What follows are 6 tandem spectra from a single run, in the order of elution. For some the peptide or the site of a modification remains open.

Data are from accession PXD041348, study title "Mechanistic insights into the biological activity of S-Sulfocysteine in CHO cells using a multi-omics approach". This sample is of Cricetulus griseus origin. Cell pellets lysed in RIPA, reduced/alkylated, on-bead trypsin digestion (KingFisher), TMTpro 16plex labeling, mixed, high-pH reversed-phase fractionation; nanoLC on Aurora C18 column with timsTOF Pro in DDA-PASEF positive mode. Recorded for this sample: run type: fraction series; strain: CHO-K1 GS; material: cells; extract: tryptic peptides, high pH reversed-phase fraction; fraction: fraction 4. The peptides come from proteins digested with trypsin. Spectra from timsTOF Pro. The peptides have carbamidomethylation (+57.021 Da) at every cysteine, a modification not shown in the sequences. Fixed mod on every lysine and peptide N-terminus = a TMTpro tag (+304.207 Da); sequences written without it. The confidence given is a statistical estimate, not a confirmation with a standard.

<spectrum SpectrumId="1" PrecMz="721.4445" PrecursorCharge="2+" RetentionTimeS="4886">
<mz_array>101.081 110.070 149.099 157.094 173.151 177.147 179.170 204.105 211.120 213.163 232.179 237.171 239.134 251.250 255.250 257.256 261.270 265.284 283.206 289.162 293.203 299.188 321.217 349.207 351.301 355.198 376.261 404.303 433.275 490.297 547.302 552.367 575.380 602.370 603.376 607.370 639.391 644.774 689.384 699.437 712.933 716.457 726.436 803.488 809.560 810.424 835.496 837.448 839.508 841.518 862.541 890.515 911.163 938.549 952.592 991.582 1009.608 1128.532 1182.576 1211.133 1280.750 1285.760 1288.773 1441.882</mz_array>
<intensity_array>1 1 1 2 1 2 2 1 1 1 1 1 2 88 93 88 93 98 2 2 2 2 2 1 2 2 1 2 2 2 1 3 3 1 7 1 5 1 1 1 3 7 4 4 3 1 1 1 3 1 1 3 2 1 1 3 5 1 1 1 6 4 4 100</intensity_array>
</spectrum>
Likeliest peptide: QGLLSSTK, probability 0.90
Formula: C51[13C]14H114N12[15N]4O19
Matched intensity: 23%
Fragment annotation: 1441.88 -> precursor+; 716.46 -> b4+; 603.38 -> b3+; 1009.61 -> y7+; 639.39 -> y3+; 803.49 -> b5+; 726.44 -> y4+; 712.93 -> precursor-NH3++; 890.52 -> b6+; 552.37 -> y2+; 839.51 -> y5+; 575.38 -> a3+; 991.58 -> b7+; 490.30 -> b2+; 433.28 -> b1+; 355.20 -> y4-NH3++; 699.44 -> b4-NH3+; 952.59 -> y6+

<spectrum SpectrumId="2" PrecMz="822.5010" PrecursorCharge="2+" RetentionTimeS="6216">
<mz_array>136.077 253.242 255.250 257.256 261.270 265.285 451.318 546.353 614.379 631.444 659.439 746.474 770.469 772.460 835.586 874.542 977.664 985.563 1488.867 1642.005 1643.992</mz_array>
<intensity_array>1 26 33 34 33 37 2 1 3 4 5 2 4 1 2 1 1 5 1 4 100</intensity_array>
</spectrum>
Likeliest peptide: LAGISQGVYK, probability 0.90
Formula: C63[13C]14H128N14[15N]4O20
Matched intensity: 43%
Fragment annotation: 1643.99 -> precursor+; 985.56 -> y6+; 659.44 -> b4+; 631.44 -> a4+; 770.47 -> y4+; 614.38 -> y2+; 451.32 -> y1+; 746.47 -> b5+; 874.54 -> b6+; 546.35 -> b3+; 136.08 -> imm Y

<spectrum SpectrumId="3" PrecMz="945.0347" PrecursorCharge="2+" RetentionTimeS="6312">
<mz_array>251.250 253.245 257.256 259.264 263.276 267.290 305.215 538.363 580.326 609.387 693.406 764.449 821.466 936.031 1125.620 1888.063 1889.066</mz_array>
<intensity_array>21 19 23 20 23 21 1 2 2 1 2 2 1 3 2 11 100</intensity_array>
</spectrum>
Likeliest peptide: STSLAGMSQLASK, probability 0.90
Formula: C68[13C]14H143N17[15N]4O26S
Matched intensity: 45%
Fragment annotation: 1889.07 -> precursor+; 936.03 -> precursor-H2O++; 580.33 -> b3+; 1125.62 -> y8+; 764.45 -> b5+; 693.41 -> b4+; 821.47 -> b6+; 609.39 -> y3+; 305.22 -> whole tag

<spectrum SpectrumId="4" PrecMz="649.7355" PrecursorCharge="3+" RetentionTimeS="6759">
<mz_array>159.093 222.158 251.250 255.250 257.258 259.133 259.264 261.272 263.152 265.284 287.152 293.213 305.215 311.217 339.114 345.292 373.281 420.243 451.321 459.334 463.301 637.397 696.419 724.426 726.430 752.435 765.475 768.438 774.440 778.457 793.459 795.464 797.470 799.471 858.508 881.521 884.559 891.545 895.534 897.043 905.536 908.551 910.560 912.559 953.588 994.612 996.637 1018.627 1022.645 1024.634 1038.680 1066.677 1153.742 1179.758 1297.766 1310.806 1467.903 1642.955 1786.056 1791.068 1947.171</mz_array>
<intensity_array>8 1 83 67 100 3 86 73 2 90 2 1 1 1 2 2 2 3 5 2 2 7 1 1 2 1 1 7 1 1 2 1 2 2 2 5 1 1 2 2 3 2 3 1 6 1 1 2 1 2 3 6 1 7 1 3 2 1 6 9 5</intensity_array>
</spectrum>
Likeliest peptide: DKTIIMWK, probability 0.90
Formula: C72[13C]21H154N14[15N]6O21S
Matched intensity: 10%
Fragment annotation: 159.09 -> imm W; 768.44 -> y3+; 637.40 -> y2+; 1179.76 -> b5+; 1066.68 -> b4+; 953.59 -> b3+; 881.52 -> y4+; 451.32 -> y1+; 1310.81 -> b6+; 1038.68 -> a4+; 420.24 -> b1+; 994.61 -> y5+; 305.22 -> whole tag

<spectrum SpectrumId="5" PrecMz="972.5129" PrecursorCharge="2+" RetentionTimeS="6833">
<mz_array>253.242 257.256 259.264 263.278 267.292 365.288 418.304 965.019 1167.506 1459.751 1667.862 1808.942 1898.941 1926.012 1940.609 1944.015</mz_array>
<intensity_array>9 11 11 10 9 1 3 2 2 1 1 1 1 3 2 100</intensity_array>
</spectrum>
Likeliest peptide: ILFVSQGSEMTSQGR, probability 0.60
Fragment annotation: 1944.02 -> precursor+; 418.30 -> b1+; 1167.51 -> y11+

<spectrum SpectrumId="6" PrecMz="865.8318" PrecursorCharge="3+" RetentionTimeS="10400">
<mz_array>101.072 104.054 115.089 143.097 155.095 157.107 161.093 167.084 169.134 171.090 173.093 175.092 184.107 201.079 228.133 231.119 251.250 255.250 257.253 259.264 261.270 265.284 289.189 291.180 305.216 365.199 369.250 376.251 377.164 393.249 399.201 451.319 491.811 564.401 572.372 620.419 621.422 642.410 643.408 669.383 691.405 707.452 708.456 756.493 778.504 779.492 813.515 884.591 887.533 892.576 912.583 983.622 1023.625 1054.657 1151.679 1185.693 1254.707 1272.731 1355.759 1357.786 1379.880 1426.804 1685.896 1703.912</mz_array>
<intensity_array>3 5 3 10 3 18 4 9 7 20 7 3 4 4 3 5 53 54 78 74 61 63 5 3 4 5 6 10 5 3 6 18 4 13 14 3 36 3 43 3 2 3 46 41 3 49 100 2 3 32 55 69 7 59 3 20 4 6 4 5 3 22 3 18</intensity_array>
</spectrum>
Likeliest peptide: APVAIGVAAMSTAQMLASGLK, probability 0.99
Formula: C102[13C]14H201N25[15N]4O32S2
Matched intensity: 56%
Fragment annotation: 813.52 -> b6+; 983.62 -> b8+; 1054.66 -> b9+; 912.58 -> b7+; 779.49 -> y5+; 708.46 -> y4+; 643.41 -> b4+; 756.49 -> b5+; 621.42 -> y3+; 892.58 -> y6+; 1426.80 -> b13-H2O+; 1185.69 -> b10+; 1703.91 -> b15+; 451.32 -> y1+; 572.37 -> b3+; 564.40 -> y2+; 376.25 -> b1+; 1023.63 -> y7+; 173.09 -> internal TA; 1272.73 -> b11+; 104.05 -> imm M; 305.22 -> whole tag; 1355.76 -> b12-H2O+; 1254.71 -> b11-H2O+; 228.13 -> internal GVA; 1685.90 -> b15-H2O+; 101.07 -> imm Q; 1151.68 -> y8+; 884.59 -> a7+